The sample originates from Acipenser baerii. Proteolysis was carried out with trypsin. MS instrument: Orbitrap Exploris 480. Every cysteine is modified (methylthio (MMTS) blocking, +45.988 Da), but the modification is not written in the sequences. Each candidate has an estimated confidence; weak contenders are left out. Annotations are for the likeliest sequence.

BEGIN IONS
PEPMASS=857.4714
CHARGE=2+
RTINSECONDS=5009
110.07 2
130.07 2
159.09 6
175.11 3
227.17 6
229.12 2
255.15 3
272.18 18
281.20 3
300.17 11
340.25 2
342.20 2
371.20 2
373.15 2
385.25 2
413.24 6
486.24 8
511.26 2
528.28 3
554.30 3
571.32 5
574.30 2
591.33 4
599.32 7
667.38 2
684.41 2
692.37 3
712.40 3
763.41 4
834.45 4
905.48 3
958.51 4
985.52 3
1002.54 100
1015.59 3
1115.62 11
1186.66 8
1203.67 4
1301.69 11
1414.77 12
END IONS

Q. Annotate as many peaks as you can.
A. 1002.54 [y10]; 272.18 [a2]; 1414.77 [y14]; 1115.62 [y11]; 1301.69 [y13]; 1186.66 [y12]; 599.32 [b5]; 159.09 [immonium W]; 413.24 [int ILDA]; 571.32 [a5]; 834.45 [y8]; 591.33 [y5]; 763.41 [y7]; 985.52 [y10-NH3]; 905.48 [y9]; 692.37 [y6]; 528.28 [b4]; 712.40 [b6]; 574.30 [y5-NH3]; 342.20 [int ILD]; 684.41 [a6]; 229.12 [int LD]

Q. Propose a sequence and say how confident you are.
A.
1. WILDALPAAATPTAFR: 0.99

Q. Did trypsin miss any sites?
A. No missed sites.

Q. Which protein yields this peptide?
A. Vitellogenin (W6I1T1, Acipenser ruthenus), residues 146 to 161 (other genes whose proteins hold it: 2).